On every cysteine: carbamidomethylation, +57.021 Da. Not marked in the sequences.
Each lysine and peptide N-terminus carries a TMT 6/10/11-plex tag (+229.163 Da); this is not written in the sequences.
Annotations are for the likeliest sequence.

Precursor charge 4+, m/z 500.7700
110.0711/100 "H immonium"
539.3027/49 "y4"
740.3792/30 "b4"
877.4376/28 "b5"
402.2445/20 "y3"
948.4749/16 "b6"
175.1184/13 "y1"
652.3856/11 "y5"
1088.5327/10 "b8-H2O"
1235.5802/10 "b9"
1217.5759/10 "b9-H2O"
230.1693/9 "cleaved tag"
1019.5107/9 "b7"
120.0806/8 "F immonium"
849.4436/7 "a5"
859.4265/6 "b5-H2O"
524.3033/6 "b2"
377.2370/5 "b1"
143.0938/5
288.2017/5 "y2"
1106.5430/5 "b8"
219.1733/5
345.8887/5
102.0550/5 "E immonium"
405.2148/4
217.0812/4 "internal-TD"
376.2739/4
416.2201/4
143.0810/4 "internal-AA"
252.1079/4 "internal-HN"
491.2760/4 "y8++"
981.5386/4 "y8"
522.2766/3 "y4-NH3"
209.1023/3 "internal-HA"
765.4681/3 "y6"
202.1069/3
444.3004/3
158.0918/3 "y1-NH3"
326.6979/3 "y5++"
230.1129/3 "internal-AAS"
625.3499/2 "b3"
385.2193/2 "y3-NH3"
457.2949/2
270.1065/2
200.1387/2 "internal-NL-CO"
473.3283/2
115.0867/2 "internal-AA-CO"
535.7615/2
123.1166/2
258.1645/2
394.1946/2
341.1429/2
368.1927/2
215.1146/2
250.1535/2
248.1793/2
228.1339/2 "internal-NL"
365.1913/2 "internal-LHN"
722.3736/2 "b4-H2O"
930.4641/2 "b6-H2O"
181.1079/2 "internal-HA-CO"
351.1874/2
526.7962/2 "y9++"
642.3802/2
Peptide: FFTDHAASELLHNLR 99%
Calculated mass: 1999.0478 Da; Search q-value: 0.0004; From protein: RRM domain-containing protein (NEMVEDRAFT_v1g210983, A7SEF0); Stretches of unproven order: none

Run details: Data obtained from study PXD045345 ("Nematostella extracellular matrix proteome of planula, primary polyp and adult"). Source organism: Nematostella vectensis. Sample details: material: decellularized mesoglea (extracellular matrix). For digestion, trypsin was used. Instrument = Q Exactive.